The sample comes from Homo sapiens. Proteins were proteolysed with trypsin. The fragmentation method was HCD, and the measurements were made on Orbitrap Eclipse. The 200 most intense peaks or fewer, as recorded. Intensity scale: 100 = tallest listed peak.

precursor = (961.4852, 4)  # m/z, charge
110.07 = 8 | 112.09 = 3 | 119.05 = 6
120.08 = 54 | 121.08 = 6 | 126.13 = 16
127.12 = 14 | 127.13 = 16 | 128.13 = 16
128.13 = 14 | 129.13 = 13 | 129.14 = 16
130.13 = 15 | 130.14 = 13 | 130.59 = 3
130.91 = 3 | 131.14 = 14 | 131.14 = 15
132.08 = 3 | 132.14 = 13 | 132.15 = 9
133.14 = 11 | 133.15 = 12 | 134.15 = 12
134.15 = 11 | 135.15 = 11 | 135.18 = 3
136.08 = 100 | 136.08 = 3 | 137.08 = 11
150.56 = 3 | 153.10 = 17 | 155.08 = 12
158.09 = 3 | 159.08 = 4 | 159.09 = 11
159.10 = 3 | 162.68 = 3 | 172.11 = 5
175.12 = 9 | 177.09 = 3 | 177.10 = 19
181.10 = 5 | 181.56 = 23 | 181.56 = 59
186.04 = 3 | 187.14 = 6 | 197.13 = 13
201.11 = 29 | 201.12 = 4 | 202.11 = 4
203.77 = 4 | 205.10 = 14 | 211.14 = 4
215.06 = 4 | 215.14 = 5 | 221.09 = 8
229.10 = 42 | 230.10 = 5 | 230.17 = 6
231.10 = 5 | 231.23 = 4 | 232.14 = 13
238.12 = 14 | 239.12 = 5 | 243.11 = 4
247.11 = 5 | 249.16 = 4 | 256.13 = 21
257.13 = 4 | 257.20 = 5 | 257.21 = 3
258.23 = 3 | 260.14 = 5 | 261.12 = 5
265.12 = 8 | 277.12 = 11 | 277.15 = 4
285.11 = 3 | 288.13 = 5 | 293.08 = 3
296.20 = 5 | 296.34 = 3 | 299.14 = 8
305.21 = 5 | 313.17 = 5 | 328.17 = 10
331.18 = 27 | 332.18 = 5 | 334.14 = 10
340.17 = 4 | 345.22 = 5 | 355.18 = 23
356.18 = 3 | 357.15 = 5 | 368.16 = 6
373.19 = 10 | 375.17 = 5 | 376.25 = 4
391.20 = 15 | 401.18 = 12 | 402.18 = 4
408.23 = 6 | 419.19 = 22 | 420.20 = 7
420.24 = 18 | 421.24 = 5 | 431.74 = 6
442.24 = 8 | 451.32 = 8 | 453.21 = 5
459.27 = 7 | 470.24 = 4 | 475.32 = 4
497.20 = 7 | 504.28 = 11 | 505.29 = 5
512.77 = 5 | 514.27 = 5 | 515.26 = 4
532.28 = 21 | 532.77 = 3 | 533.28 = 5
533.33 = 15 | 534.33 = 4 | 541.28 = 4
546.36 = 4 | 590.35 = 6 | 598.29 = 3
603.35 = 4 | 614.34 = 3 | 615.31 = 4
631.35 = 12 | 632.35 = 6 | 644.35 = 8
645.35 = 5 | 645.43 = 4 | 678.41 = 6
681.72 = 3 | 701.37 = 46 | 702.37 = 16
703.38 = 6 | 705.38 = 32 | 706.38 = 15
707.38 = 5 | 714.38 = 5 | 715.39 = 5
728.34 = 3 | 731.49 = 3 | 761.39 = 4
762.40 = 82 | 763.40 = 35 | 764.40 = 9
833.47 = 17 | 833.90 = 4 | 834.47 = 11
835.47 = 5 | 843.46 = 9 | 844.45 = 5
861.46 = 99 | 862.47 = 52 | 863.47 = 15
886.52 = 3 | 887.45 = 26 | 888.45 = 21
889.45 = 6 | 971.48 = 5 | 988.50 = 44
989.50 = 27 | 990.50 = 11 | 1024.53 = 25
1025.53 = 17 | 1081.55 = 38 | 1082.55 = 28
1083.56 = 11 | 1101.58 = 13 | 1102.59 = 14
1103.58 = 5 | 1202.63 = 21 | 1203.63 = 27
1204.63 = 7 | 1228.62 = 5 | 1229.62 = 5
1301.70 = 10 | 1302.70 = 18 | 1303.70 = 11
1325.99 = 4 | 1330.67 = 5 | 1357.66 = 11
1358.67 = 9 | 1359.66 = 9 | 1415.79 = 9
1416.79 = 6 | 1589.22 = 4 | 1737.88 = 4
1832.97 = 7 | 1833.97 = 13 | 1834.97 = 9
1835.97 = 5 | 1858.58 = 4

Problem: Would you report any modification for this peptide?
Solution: Yes, specifically a TMTpro tag on the N-terminus.

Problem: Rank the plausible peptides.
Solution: [TMTpro]-DLGDGVYGFEYYPMVPGTYIVTITWGGQNIGR (confidence 0.99)

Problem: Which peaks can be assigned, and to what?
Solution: 136.08 is Imm-Y, 861.46 is b6, 762.40 is b5, 120.08 is Imm-F, 862.47 is b6+i, 701.37 is y7, 988.50 is y9, 229.10 is internal PM, 1081.55 is b8, 763.40 is b5+i, 705.38 is b4, 201.11 is internal PM-CO, 1082.55 is b8+i, 989.50 is y9+i, 1203.63 is y11+i, 887.45 is y8, 1024.53 is b7, 419.19 is internal PGTY, 256.13 is internal PGT, 532.28 is internal PGTYI, 888.45 is y8+i, 1202.63 is y11, 177.10 is internal GF-CO, 420.24 is b1, 833.47 is a6, 1025.53 is b7+i, 129.14 is reporter, 702.37 is y7+i, 127.13 is reporter, 128.13 is reporter, 126.13 is reporter, 706.38 is b4+i, 130.13 is reporter, 863.47 is b6+2i, 533.33 is b2, 131.14 is reporter, 131.14 is reporter, 127.12 is reporter, 1102.59 is y10+i, 128.13 is reporter, 205.10 is internal GF, 238.12 is internal PGT-H2O, 130.14 is reporter, 1101.58 is y10, 132.14 is reporter, 197.13 is internal VP, 232.14 is y2, 1833.97 is y17+i, 129.13 is reporter, 134.15 is reporter, 631.35 is internal PGTYIV, 155.08 is internal PG, 133.15 is reporter, 135.15 is reporter, 990.50 is y9+2i, 1083.56 is b8+2i, 1357.66 is b10, 277.12 is internal FE, 159.09 is Imm-W, 834.47 is a6+i, 137.08 is Imm-Y+i, 133.14 is reporter, 134.15 is reporter, 328.17 is internal PMV, 334.14 is internal GFE, 1301.70 is y12, 1834.97 is y17+2i, 764.40 is b5+2i, 175.12 is y1, 1359.66 is b10+2i, 843.46 is b6-H2O, 132.15 is reporter, 1358.67 is b10+i, 221.09 is internal YG, 265.12 is internal TY, 442.24 is y4-NH3, 644.35 is y6, 497.20 is internal YGFE, 1204.63 is y11+2i, 1832.97 is y17, 420.20 is internal PGTY+i, 459.27 is y4, 590.35 is b3, 121.08 is Imm-F+i, 889.45 is y8+2i, 703.38 is y7+2i, 632.35 is internal PGTYIV+i, 187.14 is internal TI-CO, 368.16 is internal YGF, 357.15 is internal GGQN, 305.21 is intact tag, 1835.97 is y17+3i, 261.12 is internal YP, 1103.58 is y10+2i, 1229.62 is b9+i, 345.22 is y3, 533.28 is internal PGTYI+i, 239.12 is internal PGT-H2O+i, 215.14 is internal TI, 260.14 is internal TW-CO, 1228.62 is b9, 288.13 is internal TW, 247.11 is internal TY-H2O, 707.38 is b4+2i, 844.45 is b6-H2O+i, 421.24 is b1+i, 971.48 is y9-NH3, 230.10 is internal PM+i, 645.35 is y6+i, 835.47 is a6+2i, 402.18 is internal TWGG, 249.16 is internal YI-CO, 243.11 is internal QN, 257.13 is internal PGT+i, 202.11 is internal PM-CO+i, 159.08 is internal GT, 277.15 is internal YI, 534.33 is b2+i, 201.12 is internal VT, 158.09 is y1-NH3, 112.09 is Imm-R-NH3

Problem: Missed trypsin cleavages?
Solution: No missed sites.

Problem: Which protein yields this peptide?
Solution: Filamin-A (FLNA, P21333), residues 532 to 563.

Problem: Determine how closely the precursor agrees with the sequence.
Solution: theoretical_mz=961.4819; error=+3.4 ppm.